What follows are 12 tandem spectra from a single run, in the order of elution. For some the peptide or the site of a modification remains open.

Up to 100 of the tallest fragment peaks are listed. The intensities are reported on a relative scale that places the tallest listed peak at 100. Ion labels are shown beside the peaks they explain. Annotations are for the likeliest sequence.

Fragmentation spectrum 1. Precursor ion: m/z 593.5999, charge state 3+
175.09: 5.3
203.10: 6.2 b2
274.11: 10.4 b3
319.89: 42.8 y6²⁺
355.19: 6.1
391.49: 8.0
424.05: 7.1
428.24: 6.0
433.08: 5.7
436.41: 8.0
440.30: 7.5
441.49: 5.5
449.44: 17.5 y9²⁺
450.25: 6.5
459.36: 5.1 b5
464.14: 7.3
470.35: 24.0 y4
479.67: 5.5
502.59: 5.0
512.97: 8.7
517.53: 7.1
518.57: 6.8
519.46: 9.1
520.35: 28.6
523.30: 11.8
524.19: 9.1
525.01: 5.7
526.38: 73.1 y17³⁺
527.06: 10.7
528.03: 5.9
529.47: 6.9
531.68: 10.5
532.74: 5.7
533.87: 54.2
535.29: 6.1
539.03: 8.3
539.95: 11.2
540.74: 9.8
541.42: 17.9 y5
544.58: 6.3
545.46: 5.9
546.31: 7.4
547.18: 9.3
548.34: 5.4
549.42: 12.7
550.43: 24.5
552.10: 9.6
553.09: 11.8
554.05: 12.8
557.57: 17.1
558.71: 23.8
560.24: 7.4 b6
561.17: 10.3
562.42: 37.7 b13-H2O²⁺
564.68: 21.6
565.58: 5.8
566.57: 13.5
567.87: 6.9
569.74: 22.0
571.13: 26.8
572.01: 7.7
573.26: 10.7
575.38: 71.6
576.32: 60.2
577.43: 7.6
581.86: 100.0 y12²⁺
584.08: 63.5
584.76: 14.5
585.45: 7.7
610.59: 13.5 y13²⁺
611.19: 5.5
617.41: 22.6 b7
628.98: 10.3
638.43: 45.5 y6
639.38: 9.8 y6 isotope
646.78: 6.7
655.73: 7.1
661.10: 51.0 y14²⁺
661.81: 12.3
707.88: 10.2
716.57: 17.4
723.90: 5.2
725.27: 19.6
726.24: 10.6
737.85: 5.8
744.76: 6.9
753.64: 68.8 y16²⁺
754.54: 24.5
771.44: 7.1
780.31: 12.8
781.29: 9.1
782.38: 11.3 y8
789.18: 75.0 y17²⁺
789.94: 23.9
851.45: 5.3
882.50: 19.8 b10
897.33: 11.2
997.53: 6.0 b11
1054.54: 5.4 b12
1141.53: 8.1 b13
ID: SDAGQTGHGAN[+0.9840]GSPAGTHR - very high, 99%
Mods: deamidation on N11; Molecular formula: C69H107N27O29; Share of listed intensity explained: 40%; Species: Mycobacterium tuberculosis; Observed mass: 1777.778 Da

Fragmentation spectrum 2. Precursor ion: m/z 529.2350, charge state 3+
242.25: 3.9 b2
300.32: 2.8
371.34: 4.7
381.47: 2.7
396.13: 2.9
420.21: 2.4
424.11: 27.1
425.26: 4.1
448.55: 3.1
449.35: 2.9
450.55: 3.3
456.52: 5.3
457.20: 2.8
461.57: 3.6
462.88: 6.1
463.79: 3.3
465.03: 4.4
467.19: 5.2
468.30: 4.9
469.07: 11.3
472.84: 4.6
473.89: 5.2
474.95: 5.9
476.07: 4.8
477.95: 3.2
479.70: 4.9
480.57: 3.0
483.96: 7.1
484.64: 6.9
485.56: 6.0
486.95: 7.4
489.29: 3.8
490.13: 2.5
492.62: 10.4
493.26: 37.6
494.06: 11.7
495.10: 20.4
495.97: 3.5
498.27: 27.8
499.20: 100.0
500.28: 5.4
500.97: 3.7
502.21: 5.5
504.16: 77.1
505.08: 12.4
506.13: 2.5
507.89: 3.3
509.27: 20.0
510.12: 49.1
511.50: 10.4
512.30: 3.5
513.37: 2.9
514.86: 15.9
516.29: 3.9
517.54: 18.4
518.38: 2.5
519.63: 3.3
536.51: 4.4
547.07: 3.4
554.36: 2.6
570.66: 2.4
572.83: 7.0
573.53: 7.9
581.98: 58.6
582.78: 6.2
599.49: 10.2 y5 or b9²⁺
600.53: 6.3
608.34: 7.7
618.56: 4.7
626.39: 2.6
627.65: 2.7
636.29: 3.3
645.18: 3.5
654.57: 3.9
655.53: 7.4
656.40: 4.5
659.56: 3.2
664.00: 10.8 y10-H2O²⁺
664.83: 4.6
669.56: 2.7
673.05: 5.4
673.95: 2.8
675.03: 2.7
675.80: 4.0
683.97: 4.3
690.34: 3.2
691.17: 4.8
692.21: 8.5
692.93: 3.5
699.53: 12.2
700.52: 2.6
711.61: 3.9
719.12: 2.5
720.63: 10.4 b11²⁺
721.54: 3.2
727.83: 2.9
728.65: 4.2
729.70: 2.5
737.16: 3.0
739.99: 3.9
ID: LKEC[+57.0215]C[+57.0215]DKPLLEK with an iron(III) ion in place of three protons (+52.911 Da); the site is not settled - high, 90%
Species: Bos taurus; Observed mass: 1584.683 Da

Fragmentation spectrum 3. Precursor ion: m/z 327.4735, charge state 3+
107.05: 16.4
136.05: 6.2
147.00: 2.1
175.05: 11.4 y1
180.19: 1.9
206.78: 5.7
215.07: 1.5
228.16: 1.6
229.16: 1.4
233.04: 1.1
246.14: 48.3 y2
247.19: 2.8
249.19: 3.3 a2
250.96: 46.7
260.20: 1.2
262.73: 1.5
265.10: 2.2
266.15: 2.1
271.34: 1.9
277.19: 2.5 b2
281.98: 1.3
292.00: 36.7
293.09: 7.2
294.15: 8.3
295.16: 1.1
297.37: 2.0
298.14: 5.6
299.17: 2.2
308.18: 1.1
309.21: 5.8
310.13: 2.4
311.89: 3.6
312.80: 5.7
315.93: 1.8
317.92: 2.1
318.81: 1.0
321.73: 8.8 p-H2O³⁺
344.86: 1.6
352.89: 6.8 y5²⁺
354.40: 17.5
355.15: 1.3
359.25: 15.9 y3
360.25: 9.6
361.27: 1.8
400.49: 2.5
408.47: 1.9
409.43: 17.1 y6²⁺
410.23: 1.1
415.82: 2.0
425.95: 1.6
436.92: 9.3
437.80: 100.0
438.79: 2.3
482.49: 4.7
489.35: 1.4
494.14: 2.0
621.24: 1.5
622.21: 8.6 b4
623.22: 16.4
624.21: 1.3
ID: YLYEIAR, carrying an iron(III) ion in place of three protons (+52.911 Da) at an undetermined site - high, 90%
Observed mass: 979.399 Da

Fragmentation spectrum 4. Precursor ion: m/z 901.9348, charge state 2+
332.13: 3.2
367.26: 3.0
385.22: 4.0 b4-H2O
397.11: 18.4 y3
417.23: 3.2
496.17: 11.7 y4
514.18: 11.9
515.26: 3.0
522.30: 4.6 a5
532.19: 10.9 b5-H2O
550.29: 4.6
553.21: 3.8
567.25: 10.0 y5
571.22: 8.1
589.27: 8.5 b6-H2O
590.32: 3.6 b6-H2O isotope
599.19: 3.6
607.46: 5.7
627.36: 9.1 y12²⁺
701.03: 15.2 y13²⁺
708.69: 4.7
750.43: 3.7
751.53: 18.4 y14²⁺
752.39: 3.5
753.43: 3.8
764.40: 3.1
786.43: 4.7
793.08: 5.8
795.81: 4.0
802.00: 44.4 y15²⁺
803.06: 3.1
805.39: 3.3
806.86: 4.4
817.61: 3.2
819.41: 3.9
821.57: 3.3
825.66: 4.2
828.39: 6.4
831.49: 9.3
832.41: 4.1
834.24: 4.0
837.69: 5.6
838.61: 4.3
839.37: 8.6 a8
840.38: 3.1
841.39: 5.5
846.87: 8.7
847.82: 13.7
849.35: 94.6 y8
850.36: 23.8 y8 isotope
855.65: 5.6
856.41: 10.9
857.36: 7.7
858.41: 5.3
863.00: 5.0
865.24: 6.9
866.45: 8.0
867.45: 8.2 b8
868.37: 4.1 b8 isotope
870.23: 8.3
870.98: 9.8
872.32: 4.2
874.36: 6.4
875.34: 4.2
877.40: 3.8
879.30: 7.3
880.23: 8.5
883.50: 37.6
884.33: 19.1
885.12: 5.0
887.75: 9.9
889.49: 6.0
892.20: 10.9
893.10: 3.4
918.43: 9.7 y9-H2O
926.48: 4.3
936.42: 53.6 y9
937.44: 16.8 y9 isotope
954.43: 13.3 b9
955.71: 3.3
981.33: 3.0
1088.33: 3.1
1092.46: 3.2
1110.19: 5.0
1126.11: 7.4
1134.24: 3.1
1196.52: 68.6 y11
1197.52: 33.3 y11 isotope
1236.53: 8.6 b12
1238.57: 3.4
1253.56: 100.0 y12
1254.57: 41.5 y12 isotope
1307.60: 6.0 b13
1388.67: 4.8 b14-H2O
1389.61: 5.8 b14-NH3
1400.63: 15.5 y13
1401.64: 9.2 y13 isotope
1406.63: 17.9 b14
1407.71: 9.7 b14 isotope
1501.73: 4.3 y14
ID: SITTFGPYSPGQAVSM[+31.9898]K - high, 90%
Mods: dioxidation on M16; Molecular formula: C79H123N19O27S; Share of listed intensity explained: 64%; Species: Mycobacterium tuberculosis; Observed mass: 1801.855 Da

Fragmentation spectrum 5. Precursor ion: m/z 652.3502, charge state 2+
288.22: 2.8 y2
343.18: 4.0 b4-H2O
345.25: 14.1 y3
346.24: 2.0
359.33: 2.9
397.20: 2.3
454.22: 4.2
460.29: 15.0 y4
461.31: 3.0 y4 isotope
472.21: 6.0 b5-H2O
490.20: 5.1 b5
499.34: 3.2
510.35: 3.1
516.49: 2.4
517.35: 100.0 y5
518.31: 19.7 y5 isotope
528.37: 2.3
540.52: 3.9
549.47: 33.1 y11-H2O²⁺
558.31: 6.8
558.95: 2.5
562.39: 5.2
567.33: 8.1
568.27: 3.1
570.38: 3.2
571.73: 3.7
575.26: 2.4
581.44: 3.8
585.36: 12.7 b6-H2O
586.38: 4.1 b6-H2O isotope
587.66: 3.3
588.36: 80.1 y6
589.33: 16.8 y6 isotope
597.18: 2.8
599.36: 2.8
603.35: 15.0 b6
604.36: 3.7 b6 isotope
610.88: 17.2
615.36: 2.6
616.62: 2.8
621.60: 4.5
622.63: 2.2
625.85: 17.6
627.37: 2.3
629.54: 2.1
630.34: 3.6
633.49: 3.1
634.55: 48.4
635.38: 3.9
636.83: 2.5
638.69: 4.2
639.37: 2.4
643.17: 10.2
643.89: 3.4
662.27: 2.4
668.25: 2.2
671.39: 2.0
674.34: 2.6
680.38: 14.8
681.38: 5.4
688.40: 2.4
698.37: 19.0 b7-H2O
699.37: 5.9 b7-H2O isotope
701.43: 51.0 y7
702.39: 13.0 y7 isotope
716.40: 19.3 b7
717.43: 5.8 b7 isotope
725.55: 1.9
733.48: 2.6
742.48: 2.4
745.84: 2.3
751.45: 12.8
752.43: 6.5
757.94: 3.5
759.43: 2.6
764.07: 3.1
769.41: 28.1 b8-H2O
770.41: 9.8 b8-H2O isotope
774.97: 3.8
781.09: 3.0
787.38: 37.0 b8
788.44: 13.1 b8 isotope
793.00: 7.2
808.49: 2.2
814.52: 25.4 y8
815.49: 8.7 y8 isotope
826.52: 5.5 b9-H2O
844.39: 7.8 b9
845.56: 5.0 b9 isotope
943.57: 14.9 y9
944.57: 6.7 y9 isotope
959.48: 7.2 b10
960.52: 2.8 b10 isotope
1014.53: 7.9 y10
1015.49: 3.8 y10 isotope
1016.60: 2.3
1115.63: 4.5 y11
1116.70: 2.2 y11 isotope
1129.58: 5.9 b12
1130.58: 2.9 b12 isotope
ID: TSTAELLAGN[+0.9840]GLR - very high, 98%
Mods: deamidation on N10; Molecular formula: C54H94N16O21; Share of listed intensity explained: 69%; Species: Mycobacterium tuberculosis; Observed mass: 1302.686 Da

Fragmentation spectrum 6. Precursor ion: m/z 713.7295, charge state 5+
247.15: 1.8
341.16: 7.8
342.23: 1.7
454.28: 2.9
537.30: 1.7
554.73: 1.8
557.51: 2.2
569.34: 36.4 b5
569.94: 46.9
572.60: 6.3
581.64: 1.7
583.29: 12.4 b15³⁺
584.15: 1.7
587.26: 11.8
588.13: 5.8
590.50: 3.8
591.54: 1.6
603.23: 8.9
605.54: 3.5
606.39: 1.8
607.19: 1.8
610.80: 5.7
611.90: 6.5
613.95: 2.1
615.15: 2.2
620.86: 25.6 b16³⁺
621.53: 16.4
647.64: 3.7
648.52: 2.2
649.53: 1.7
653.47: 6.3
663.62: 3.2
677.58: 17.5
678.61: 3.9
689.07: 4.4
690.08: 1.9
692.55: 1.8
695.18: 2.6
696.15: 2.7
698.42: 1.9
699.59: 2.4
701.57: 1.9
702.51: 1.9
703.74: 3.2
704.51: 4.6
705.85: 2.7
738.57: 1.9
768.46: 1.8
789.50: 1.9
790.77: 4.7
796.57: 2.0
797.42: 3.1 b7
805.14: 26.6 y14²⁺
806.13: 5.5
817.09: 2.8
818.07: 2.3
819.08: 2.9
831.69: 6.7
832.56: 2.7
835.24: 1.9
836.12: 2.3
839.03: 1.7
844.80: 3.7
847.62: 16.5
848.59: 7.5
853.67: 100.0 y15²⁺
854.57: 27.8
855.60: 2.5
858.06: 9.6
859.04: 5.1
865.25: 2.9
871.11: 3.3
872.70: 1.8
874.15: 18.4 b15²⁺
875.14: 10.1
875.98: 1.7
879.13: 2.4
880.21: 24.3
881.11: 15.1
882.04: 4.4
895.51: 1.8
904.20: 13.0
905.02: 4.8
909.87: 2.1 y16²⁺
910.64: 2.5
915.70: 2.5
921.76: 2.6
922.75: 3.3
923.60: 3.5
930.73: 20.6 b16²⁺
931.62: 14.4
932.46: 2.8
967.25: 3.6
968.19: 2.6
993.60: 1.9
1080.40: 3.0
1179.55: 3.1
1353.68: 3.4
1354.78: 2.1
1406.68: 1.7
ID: SHC[+57.0215]IAEVEKDAIPENLPPLTADFAEDKDVC[+57.0215]K with an iron(III) ion in place of three protons (+52.911 Da) (unlocalised) - high, 90%
Species: Bos taurus; Observed mass: 3563.611 Da

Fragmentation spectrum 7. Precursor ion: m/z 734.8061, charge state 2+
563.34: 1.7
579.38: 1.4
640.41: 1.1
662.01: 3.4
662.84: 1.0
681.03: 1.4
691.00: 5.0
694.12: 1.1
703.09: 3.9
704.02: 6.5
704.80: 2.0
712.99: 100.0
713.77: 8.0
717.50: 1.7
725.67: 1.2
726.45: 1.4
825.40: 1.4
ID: TVM[+15.9949]ENFVAFVDK plus an iron(III) ion in place of three protons (+52.911 Da), site not determined - very low, 30%
Observed mass: 1467.598 Da

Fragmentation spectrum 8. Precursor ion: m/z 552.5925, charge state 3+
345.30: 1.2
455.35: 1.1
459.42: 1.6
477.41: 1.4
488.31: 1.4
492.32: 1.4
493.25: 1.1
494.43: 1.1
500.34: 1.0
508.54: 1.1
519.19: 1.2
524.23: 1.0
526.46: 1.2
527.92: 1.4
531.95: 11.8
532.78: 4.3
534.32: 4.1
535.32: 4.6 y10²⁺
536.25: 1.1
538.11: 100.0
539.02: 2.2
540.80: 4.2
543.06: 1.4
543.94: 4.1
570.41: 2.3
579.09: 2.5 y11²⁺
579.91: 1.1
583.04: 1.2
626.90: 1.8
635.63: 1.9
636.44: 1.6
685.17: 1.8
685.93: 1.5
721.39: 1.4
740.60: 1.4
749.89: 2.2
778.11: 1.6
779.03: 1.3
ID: TGEVLSVPVGDGFLGR and an iron(III) ion in place of three protons (+52.911 Da), position not fixed by the fragments - high, 90%
Species: Mycobacterium tuberculosis; Observed mass: 1654.756 Da

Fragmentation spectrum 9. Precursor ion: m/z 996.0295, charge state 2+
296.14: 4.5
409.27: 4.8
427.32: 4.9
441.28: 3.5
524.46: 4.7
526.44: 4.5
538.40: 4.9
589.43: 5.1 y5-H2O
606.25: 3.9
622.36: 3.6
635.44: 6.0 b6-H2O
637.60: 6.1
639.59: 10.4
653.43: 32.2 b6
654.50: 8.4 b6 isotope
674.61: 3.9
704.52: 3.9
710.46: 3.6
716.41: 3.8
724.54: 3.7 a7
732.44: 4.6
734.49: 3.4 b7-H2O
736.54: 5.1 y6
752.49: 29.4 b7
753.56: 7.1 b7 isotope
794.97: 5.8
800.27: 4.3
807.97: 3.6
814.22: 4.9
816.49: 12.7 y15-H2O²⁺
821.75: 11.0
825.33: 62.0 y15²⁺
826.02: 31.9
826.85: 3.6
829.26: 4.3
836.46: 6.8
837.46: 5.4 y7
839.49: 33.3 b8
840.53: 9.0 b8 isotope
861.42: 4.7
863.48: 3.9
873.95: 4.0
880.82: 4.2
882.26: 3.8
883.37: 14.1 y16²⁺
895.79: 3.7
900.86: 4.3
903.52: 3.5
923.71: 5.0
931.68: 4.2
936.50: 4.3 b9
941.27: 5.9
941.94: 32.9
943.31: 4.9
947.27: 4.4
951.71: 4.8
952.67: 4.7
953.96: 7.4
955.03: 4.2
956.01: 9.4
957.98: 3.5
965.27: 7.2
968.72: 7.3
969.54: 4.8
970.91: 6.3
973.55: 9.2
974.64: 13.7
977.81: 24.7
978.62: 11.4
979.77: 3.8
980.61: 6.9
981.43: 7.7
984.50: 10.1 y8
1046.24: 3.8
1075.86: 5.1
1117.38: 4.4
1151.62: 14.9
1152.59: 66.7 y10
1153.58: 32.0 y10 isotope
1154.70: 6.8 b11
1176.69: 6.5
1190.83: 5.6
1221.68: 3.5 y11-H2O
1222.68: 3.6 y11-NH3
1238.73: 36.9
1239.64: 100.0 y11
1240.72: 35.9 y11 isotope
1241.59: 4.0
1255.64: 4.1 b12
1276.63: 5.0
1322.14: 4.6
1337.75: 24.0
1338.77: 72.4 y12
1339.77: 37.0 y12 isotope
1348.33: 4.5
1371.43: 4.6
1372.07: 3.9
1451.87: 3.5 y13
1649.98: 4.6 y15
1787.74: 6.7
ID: LLDPTIVSPAFTQ[+0.9840]FQQGK - very low, 35% or LLDPTIVSPAFTQFQQ[+0.9840]GK - very low, 35% or LLDPTIVSPAFTQFQ[+0.9840]QGK - very low, 30%
Species: Mycobacterium tuberculosis; Observed mass: 1990.044 Da

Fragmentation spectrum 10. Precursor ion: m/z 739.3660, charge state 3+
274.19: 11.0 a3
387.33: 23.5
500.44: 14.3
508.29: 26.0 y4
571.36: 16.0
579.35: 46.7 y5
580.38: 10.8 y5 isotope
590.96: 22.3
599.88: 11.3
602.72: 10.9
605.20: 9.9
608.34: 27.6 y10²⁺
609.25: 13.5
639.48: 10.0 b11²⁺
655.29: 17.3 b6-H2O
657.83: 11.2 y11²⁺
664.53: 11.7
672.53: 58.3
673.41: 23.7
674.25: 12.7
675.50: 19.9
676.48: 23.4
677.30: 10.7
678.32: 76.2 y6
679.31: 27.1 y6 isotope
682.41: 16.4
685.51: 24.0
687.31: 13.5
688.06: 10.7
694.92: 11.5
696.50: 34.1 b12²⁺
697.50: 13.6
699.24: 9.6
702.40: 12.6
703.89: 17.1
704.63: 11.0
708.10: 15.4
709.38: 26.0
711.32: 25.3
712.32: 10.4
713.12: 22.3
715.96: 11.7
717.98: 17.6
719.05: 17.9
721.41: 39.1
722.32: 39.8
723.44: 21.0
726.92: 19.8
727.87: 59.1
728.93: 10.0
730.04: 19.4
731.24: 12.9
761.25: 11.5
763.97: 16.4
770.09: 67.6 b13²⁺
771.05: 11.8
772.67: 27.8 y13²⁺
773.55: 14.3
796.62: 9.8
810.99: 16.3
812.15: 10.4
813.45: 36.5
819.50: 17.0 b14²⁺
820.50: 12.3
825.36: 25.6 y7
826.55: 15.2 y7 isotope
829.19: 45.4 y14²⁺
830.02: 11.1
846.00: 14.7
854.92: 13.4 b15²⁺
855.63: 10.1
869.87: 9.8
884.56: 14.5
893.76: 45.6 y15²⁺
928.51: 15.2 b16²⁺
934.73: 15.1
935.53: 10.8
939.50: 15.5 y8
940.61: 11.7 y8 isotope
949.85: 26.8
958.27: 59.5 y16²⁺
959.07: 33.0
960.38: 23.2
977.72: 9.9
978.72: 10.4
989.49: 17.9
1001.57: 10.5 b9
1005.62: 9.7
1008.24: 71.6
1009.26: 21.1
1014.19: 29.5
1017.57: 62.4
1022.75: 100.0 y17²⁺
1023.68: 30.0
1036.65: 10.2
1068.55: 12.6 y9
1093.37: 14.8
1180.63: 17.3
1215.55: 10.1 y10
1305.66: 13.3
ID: ATEEQ[+0.9840]LKTVM[+15.9949]ENFVAFVDK - high, 95%
Mods: deamidation on Q5 and oxidation on M10; Molecular formula: C98H154N22O34S; Share of listed intensity explained: 36%; Species: Bos taurus; Observed mass: 2215.076 Da

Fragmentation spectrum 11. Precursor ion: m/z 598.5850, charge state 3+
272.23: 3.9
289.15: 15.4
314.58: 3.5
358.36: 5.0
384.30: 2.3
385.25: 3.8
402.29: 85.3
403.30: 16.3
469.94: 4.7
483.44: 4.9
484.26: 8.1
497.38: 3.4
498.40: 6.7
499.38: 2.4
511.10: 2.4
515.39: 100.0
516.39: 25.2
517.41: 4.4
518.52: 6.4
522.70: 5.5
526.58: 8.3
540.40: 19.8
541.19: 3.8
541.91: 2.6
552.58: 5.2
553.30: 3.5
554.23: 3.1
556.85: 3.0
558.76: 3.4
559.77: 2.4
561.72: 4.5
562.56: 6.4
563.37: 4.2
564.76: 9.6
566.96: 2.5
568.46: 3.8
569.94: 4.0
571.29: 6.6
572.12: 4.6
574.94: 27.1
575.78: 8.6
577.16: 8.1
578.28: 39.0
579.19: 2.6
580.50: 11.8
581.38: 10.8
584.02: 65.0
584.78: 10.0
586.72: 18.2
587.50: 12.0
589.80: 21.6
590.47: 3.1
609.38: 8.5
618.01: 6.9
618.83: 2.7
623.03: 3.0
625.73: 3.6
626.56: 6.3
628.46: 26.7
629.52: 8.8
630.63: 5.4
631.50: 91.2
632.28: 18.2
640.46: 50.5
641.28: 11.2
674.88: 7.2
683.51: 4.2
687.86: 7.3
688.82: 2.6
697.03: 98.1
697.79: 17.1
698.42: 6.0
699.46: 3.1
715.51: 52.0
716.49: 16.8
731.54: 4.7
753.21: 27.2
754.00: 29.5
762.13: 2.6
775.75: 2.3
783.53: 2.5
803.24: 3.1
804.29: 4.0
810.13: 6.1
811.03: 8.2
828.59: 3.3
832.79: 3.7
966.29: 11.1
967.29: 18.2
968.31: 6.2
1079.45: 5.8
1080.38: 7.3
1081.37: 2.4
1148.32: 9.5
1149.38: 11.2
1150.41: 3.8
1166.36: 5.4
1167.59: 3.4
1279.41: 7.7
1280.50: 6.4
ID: unidentified
Observed mass: 1792.733 Da

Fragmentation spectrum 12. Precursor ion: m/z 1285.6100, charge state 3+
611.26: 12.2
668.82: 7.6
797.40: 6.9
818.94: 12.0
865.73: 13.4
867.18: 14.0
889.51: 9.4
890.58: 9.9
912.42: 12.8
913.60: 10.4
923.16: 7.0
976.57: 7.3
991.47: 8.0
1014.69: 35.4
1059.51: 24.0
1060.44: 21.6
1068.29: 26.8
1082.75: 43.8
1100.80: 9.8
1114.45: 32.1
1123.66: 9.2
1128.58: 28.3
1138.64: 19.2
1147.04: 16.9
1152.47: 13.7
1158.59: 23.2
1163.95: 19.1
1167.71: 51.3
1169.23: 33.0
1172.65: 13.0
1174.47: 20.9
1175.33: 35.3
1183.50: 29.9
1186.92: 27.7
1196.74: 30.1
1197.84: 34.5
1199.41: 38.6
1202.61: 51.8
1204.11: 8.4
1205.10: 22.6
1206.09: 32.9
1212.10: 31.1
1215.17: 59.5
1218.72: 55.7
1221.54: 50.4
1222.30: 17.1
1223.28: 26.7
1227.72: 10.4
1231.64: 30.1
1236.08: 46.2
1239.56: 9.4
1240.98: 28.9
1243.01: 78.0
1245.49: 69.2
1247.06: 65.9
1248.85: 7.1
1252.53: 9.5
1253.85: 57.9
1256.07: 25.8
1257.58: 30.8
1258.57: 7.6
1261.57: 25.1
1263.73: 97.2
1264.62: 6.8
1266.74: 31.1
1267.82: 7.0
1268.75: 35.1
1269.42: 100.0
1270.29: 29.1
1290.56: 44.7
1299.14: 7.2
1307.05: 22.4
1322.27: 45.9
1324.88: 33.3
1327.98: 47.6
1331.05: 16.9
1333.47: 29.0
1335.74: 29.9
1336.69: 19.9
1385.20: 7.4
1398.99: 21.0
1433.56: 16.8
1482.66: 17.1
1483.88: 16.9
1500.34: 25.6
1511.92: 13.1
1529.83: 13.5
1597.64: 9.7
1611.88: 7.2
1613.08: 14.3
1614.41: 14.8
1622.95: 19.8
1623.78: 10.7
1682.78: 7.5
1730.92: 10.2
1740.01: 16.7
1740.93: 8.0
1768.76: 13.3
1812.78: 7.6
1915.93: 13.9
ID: no peptide assigned
Observed mass: 3853.808 Da

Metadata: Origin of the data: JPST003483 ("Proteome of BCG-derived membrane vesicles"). The material is from Mycobacterium tuberculosis variant bovis BCG. Vesicle proteins (10 µg) separated by 12% SDS-PAGE, Coomassie stained, 4 gel pieces per lane excised, reduced, alkylated, trypsin in-gel digested; nanoLC-MS/MS on Orbitrap Velos Pro with Advance UHPLC. The sample: strain: BCG; material: membrane vesicles; extract: SDS-PAGE in-gel tryptic digest. Proteins were digested with trypsin. The peptides were measured on LTQ Orbitrap Velos Pro. Fragment m/z values are accurate only to about 0.5.